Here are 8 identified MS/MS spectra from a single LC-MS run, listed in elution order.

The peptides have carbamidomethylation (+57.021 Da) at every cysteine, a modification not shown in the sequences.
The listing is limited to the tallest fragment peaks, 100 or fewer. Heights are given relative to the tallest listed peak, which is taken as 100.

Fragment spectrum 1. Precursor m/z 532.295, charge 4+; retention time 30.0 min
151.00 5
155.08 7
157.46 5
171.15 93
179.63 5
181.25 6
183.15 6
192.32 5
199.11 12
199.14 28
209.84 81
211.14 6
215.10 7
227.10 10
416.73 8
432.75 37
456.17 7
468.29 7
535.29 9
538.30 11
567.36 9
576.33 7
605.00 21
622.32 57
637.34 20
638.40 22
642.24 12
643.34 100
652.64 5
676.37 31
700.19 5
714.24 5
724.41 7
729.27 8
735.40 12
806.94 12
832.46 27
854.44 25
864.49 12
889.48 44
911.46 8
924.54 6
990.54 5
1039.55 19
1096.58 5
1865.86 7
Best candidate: VVDSLGRPIDGKGPISSTATR, 90%
Protein match: ATP synthase subunit alpha (atpA, P27179) | Protein's organism: Synechocystis sp. | Order not shown by the fragments: S4-L5, G6-K12, S17-R21
Assignments: {"internal-GP": 155.08, "a2": 171.15, "internal-PI-CO": 183.15, "b2": 199.14, "internal-PI": 211.14, "internal-VD": 215.10, "y8^2+": 416.73, "y5": 535.29, "y16^3+": 538.30, "y18^3+": 605.00, "y6": 622.32, "y19^3+": 643.34, "y20^3+": 676.37, "y7": 735.40, "y16^2+": 806.94, "y8": 832.46, "y9": 889.48}

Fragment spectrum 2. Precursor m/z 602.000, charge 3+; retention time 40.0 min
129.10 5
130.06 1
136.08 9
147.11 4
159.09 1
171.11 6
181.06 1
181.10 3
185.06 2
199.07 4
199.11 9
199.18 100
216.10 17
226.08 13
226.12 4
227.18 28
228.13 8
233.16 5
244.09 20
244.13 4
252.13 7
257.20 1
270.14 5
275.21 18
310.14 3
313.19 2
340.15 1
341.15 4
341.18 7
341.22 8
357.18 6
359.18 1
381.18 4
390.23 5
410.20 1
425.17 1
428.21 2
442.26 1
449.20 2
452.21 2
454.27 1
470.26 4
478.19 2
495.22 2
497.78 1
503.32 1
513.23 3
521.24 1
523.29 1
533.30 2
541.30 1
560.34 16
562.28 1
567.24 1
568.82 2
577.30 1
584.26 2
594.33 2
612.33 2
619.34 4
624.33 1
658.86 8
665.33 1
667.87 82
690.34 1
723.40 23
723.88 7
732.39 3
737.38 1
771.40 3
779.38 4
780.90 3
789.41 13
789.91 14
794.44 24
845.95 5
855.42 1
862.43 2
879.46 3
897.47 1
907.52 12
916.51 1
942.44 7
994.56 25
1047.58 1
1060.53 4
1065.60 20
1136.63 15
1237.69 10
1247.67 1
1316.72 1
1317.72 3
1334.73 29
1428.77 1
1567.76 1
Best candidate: IINEPTAASLAYGLDKK, 99%
Protein match: Chaperone protein DnaK2 (dnaK2, P22358) | Protein's organism: Synechocystis sp. | Order not shown by the fragments: none
Assignments: {"y1-H2O": 129.10, "immonium Y": 136.08, "y1": 147.11, "internal-GL": 171.11, "internal-PT-H2O": 181.10, "internal-PT": 199.11, "a2": 199.18, "internal-NE-CO": 216.10, "internal-NE-H2O": 226.08, "b2": 227.18, "internal-IN": 228.13, "internal-NE": 244.09, "internal-DK": 244.13, "internal-PTA-H2O": 252.13, "y2-H2O": 257.20, "internal-PTA": 270.14, "y2": 275.21, "internal-NEP": 341.15, "internal-PTAA": 341.18, "b3": 341.22, "internal-INE": 357.18, "y3": 390.23, "internal-PTAAS": 428.21, "a4": 442.26, "internal-YGLD": 449.20, "y8^2+": 454.27, "b4": 470.26, "y9^2+": 497.78, "y4": 503.32, "y10^2+": 533.30, "internal-PTAASL": 541.30, "y5": 560.34, "y11^2+": 568.82, "y12^2+": 619.34, "y13-H2O^2+": 658.86, "y13^2+": 667.87, "y6": 723.40, "y14-NH3^2+": 723.88, "y14^2+": 732.39, "y15-NH3^2+": 780.90, "y15^2+": 789.41, "y15^2+ isotope": 789.91, "y7": 794.44, "y16^2+": 845.95, "b9-H2O": 879.46, "b9": 897.47, "y8": 907.52, "y9": 994.56, "y10-H2O": 1047.58, "y10": 1065.60, "y11": 1136.63, "y12": 1237.69, "y13-H2O": 1316.72, "y13": 1334.73}

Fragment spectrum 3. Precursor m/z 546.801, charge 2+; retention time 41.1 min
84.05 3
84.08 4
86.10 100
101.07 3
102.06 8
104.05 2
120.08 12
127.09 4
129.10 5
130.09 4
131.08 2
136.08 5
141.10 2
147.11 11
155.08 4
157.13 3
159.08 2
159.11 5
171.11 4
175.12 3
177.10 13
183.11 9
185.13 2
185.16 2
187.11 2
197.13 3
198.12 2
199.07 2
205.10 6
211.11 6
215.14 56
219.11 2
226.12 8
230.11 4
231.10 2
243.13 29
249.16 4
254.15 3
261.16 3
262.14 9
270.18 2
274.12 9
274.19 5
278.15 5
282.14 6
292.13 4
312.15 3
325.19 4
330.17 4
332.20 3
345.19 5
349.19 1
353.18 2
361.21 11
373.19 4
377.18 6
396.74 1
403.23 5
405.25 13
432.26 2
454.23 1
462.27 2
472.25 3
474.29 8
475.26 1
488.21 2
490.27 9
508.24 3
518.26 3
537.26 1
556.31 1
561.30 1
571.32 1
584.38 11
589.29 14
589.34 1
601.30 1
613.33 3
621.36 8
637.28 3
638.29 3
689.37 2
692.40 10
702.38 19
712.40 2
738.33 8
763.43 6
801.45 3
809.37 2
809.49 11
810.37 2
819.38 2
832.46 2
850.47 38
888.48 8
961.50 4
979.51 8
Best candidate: LESAAFLVDK, 99%
Protein match: Sll1308 protein (sll1308, P73591) | Protein's organism: Synechocystis sp. | Order not shown by the fragments: none
Assignments: {"immonium E-H2O": 84.05, "immonium K-NH3": 84.08, "immonium L/I": 86.10, "immonium E": 102.06, "immonium F": 120.08, "y1-H2O": 129.10, "y1-NH3": 130.09, "internal-SA-CO": 131.08, "y1": 147.11, "internal-SA": 159.08, "a2": 215.14, "internal-AF": 219.11, "internal-SAA": 230.11, "b2": 243.13, "internal-FL": 261.16, "y2": 262.14, "b3-H2O": 312.15, "b3": 330.17, "internal-AFL": 332.20, "y3": 361.21, "internal-SAAF": 377.18, "b5-H2O": 454.23, "y4": 474.29, "internal-FLVD": 475.26, "b6-H2O": 601.30, "y5": 621.36, "y6": 692.40, "y7": 763.43, "y8-H2O": 832.46, "y8": 850.47, "y9-H2O": 961.50, "y9": 979.51}
Further peaks fit a co-eluting peptide: GFSVIADEVR [z=2] - y1 175.12, b2 205.10, y2 274.19, b3 292.13, y3 403.23, y4 518.26, y5 589.29, y6 702.38, y7 801.45, y8 888.48

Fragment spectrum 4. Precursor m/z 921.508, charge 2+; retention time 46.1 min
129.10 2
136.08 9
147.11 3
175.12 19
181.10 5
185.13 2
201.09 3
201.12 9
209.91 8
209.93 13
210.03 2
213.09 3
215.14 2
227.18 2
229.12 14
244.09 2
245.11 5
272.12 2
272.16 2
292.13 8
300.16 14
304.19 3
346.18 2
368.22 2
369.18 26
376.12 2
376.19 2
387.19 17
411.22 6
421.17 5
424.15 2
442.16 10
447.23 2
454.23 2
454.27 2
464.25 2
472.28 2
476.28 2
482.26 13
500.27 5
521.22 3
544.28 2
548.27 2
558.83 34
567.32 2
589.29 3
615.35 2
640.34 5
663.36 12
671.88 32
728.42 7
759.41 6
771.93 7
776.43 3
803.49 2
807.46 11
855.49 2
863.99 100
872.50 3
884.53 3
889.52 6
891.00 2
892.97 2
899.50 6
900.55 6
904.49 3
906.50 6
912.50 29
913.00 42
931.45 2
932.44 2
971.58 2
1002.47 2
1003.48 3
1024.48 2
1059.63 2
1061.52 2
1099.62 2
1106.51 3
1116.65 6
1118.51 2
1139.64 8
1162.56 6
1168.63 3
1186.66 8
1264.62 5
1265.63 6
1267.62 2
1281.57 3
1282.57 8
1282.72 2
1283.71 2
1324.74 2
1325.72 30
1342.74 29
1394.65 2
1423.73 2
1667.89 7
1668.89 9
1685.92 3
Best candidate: DLASLPEGAVIGTSSLRR, 99%
Protein match: Porphobilinogen deaminase (hemC, P73660) | Protein's organism: Synechocystis sp. | Order not shown by the fragments: P6-E7, A9-V10, G12-R17
Assignments: {"y1": 175.12, "internal-LA": 185.13, "a2": 201.12, "b2": 229.12, "a3": 272.16, "b3": 300.16, "b4-H2O": 369.18, "b4": 387.19, "internal-PEGAV": 454.23, "a5": 472.28, "b5-H2O": 482.26, "b5": 500.27, "y11^2+": 558.83, "internal-PEGAVI": 567.32, "y13-NH3^2+": 663.36, "y13^2+": 671.88, "y14^2+": 728.42, "y7-NH3": 759.41, "y15^2+": 771.93, "y7": 776.43, "y16^2+": 807.46, "y17^2+": 863.99, "y8-NH3": 872.50, "y8": 889.52, "precursor-H2O^2+": 912.50, "precursor-NH3^2+": 913.00, "y10": 1059.63, "y11-NH3": 1099.62, "y11": 1116.65, "y13-H2O": 1324.74, "y13-NH3": 1325.72, "y13": 1342.74, "b17": 1667.89, "b17 isotope": 1668.89}

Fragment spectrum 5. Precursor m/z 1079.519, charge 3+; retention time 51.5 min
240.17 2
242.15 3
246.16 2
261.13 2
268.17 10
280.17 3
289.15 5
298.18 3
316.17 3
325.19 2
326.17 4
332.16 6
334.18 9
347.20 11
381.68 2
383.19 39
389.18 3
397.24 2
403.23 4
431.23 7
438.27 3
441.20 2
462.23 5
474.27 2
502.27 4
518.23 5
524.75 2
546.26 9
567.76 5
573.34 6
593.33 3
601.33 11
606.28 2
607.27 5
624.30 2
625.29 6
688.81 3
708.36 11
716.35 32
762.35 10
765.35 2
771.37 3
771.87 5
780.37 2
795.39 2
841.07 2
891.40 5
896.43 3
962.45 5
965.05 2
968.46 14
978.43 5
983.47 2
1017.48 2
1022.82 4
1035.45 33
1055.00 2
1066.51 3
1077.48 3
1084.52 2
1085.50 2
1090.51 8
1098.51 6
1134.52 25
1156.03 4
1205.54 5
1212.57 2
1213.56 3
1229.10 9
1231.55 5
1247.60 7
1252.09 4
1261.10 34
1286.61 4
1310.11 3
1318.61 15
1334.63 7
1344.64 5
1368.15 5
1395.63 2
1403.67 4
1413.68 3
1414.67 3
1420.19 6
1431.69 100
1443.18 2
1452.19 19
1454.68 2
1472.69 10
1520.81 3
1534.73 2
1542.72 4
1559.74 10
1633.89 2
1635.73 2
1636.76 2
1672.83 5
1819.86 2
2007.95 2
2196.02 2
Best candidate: GIYPAVDPLDSTSTM[Oxidation]LQPSIVGSEHYDTAR, 99%
Protein match: ATP synthase subunit beta (atpD, P26527) | Protein's organism: Synechocystis sp. | Order not shown by the fragments: G1-I2, S13-T14, A29-R30
Assignments: {"internal-LQ": 242.15, "y2": 246.16, "internal-YP": 261.13, "internal-PAV": 268.17, "internal-PSI-H2O": 280.17, "internal-PSI": 298.18, "b3-H2O": 316.17, "internal-DPL": 326.17, "internal-YPA": 332.16, "b3": 334.18, "y3": 347.20, "y6^2+": 381.68, "internal-PAVD": 383.19, "internal-M[Oxidation]LQ": 389.18, "internal-PSIV": 397.24, "a4": 403.23, "b4": 431.23, "internal-DPLD": 441.20, "y4": 462.23, "a5": 474.27, "b5": 502.27, "y9^2+": 518.23, "y10^2+": 567.76, "a6": 573.34, "internal-PAVDPL": 593.33, "b6": 601.33, "y11^2+": 624.30, "y5": 625.29, "y6": 762.35, "y14-H2O^2+": 771.37, "y14-NH3^2+": 771.87, "y14^2+": 780.37, "y7": 891.40, "y27^3+": 968.46, "y8": 978.43, "y28^3+": 1022.82, "y9": 1035.45, "y19^2+": 1055.00, "y20-CH4SO^2+": 1066.51, "y20^2+": 1098.51, "y10": 1134.52, "y21^2+": 1156.03, "y22^2+": 1212.57, "y23-CH4SO^2+": 1229.10, "y11": 1247.60, "y23-H2O^2+": 1252.09, "y23^2+": 1261.10, "y24-CH4SO^2+": 1286.61, "y24-NH3^2+": 1310.11, "y24^2+": 1318.61, "y12": 1334.63, "y25^2+": 1368.15, "y26^2+": 1403.67, "y13-H2O": 1413.68, "y13-NH3": 1414.67, "y27-CH4SO^2+": 1420.19, "y13": 1431.69, "y27-H2O^2+": 1443.18, "y27^2+": 1452.19, "y14-NH3": 1542.72, "y14": 1559.74, "y15": 1672.83, "y16": 1819.86, "y18": 2007.95, "y20": 2196.02}

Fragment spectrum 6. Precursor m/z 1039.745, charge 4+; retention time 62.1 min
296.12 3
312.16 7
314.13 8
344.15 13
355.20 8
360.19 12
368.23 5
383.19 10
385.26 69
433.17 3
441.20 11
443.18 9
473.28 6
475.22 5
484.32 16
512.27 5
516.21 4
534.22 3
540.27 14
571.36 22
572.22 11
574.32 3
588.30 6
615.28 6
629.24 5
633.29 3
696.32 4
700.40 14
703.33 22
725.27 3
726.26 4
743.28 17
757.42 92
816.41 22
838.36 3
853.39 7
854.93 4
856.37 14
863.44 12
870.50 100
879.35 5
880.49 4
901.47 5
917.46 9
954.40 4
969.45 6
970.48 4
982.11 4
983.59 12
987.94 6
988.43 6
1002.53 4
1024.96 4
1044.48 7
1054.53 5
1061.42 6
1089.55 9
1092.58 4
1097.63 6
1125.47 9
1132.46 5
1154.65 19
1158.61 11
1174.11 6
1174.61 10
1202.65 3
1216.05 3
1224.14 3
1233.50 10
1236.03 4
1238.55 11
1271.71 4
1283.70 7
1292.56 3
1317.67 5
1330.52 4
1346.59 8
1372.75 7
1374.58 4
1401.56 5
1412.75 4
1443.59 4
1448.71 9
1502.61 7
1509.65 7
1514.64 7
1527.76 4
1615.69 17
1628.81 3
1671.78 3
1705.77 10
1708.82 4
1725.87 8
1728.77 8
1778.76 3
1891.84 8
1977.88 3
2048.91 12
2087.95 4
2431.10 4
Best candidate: DLDPVYLTADEEDDMRVAPGDIPTDEEGNIIGESVPIR, 99%
Protein match: DNA-directed RNA polymerase subunit beta (rpoB, P77965) | Protein's organism: Synechocystis sp. | Order not shown by the fragments: D1-D3, A9-V17, P19-I22, P36-R38
Assignments: {"internal-PTD-H2O": 296.12, "internal-DPV": 312.16, "internal-PTD": 314.13, "b3": 344.15, "internal-PVY": 360.19, "y3-NH3": 368.23, "internal-PGDI": 383.19, "y3": 385.26, "b4": 441.20, "internal-PTDE": 443.18, "internal-PVYL": 473.28, "internal-DPVY": 475.22, "y4": 484.32, "a5": 512.27, "b5": 540.27, "y5": 571.36, "internal-PTDEE": 572.22, "internal-PVYLT": 574.32, "internal-PTDEEG": 629.24, "y6": 700.40, "b6": 703.33, "y7": 757.42, "b7": 816.41, "y16-NH3^2+": 854.93, "y16^2+": 863.44, "y8": 870.50, "b8": 917.46, "b9-H2O": 970.48, "y9": 983.59, "b18^2+": 1024.96, "y20^2+": 1054.53, "y10": 1097.63, "y11": 1154.65, "b22^2+": 1216.05, "y12": 1283.70, "y13": 1412.75, "y14": 1527.76, "y15": 1628.81, "y16-NH3": 1708.82, "y16": 1725.87, "b17": 1977.88, "b18": 2048.91, "b22": 2431.10}

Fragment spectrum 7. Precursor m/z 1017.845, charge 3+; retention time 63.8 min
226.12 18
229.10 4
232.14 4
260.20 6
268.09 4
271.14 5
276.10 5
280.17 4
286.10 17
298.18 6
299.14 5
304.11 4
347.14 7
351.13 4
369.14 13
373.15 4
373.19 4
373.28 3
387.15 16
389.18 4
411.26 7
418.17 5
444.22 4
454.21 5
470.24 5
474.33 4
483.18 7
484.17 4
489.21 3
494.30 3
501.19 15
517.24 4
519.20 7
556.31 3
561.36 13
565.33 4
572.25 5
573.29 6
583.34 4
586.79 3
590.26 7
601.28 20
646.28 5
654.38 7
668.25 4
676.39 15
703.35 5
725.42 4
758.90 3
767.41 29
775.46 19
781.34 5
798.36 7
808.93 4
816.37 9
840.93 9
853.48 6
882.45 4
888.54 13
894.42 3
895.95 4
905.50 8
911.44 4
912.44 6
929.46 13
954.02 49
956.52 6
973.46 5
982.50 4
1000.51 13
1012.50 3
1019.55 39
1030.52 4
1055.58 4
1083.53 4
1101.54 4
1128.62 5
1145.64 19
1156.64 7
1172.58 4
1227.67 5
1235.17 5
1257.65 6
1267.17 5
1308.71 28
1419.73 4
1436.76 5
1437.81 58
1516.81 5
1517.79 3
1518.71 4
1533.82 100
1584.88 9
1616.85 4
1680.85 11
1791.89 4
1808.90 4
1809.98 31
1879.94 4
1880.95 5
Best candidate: DSTTNPSLITAAAQM[Oxidation]PQYQEIVDSTLLK, 99%
Protein match: Transaldolase (tal, P72797) | Protein's organism: Synechocystis sp. | Order not shown by the fragments: D1-T3, T4-N5, P6-L8, T10-A11, Q19-E20, L27-K28
Assignments: {"internal-PQ": 226.12, "y2": 260.20, "internal-AAQ": 271.14, "internal-QM[Oxidation]": 276.10, "internal-PSL-H2O": 280.17, "b3-H2O": 286.10, "internal-PSL": 298.18, "internal-NPS": 299.14, "b3": 304.11, "internal-AQM[Oxidation]": 347.14, "internal-QM[Oxidation]P": 373.15, "y3": 373.28, "b4-H2O": 387.15, "internal-PQY": 389.18, "internal-PSLI": 411.26, "internal-AAQM[Oxidation]": 418.17, "y4": 474.33, "b5-H2O": 501.19, "internal-PQYQ": 517.24, "b5": 519.20, "y5": 561.36, "internal-PSLITA": 583.34, "internal-PQYQE": 646.28, "y6": 676.39, "y13-NH3^2+": 758.90, "y13^2+": 767.41, "y7": 775.46, "b8-H2O": 798.36, "y14-CH4SO^2+": 808.93, "b8": 816.37, "y14^2+": 840.93, "y8": 888.54, "y15-H2O^2+": 895.95, "b9-H2O": 911.44, "b9-NH3": 912.44, "b9": 929.46, "b10-H2O": 1012.50, "b11-H2O": 1083.53, "b11": 1101.54, "y10-NH3": 1128.62, "y10": 1145.64, "b12": 1172.58, "y23-CH4SO^2+": 1235.17, "y23^2+": 1267.17, "y11": 1308.71, "y12-NH3": 1419.73, "y12": 1436.76, "b15": 1518.71, "y13": 1533.82, "y14-CH4SO": 1616.85, "y14": 1680.85, "y15-NH3": 1791.89, "y15": 1808.90, "y16": 1879.94, "y16 isotope": 1880.95}

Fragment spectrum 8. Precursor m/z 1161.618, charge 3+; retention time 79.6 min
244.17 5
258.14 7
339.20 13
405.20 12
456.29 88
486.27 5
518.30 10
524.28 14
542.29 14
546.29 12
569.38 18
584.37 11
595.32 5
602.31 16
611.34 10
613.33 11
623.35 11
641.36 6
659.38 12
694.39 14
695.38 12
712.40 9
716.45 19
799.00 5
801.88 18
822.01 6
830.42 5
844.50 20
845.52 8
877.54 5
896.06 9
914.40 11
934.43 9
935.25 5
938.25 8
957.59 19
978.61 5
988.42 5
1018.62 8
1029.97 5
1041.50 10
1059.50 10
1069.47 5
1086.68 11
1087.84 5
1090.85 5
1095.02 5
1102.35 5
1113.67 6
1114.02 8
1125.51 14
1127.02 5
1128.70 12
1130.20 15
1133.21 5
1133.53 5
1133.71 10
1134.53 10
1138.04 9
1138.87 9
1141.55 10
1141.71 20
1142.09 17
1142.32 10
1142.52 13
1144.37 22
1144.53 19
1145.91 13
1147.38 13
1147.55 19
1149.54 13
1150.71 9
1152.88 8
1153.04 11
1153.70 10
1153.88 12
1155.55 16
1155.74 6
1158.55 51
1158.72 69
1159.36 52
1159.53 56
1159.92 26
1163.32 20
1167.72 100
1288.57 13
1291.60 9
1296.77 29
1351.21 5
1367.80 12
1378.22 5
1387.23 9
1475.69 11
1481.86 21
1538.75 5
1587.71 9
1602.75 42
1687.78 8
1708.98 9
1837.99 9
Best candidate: GVTVNAVAPGFIATDMTENLNAEPILQFIPLAR, 90%
Protein match: 3-oxoacyl-[acyl-carrier-protein] reductase (fabG, P73574) | Protein's organism: Synechocystis sp. | Order not shown by the fragments: G1-T3, V4-A6, P9-E18, N19-L20, P24-I25, P30-R33
Assignments: {"b3": 258.14, "b4-H2O": 339.20, "y4": 456.29, "internal-QFIP": 486.27, "b6-H2O": 524.28, "b6": 542.29, "y5": 569.38, "y10^2+": 584.37, "b7-H2O": 623.35, "b7": 641.36, "b8-H2O": 694.39, "b8-NH3": 695.38, "b8": 712.40, "y6": 716.45, "y7": 844.50, "y8": 957.59, "y10-NH3": 1150.71, "y10": 1167.72, "y11": 1296.77, "y12": 1367.80, "y13": 1481.86, "y15": 1708.98}

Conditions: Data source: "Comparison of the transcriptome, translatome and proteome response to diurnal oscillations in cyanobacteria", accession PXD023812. Organism: Synechocystis sp. PCC 6803 substr. GT-I. Recorded for this sample: strain: PCC 6803 substrain GT-I; material: cells; medium: BG-11; setting: turbidostat photobioreactor, artificial day-night light regime, 7% CO2. Proteolytic enzyme: trypsin. Instrument used: Q Exactive HF. Fragmentation used: HCD.